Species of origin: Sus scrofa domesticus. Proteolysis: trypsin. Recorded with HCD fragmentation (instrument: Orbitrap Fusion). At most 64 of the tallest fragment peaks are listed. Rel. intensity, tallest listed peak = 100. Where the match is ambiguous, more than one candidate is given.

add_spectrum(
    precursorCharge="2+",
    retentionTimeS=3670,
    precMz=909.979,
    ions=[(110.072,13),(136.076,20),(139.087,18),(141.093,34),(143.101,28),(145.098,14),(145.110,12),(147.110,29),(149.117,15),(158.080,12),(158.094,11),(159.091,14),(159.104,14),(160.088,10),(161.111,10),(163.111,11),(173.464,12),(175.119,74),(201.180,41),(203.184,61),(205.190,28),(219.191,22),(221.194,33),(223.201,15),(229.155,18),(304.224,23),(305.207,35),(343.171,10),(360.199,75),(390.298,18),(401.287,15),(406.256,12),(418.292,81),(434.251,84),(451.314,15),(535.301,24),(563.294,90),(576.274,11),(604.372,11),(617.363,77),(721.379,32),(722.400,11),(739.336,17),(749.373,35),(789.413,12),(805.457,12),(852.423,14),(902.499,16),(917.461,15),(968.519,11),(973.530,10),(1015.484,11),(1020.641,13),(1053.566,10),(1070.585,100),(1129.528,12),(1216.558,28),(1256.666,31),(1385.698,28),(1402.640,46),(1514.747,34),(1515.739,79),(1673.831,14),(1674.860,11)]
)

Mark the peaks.
y1-NH3+ = 158.094; imm W = 159.091; y1+ = 175.119; y3+ = 401.287; a1+ = 406.256; b1+ = 434.251; a2+ = 535.301; b2+ = 563.294; y5+ = 617.363; a3+ = 721.379; b3+ = 749.373; y7+ = 789.413; y8+ = 902.499; b5+ = 917.461; y9+ = 973.530; y10-NH3+ = 1053.566; y10+ = 1070.585; y11+ = 1256.666; y12+ = 1385.698

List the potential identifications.
[iTRAQ8plex]-EEWPALGDSEILR
ID confidence: 99%
Probable co-eluting peptide: [iTRAQ8plex]-LWSNYLYTDNAR (2+, m/z 910.47): y3+ = 360.199; y5+ = 576.274; b2+ = 604.372; y6+ = 739.336; b4+ = 805.457; y7+ = 852.423; b5+ = 968.519; y8+ = 1015.484; y9+ = 1129.528; y10+ = 1216.558; y11+ = 1402.640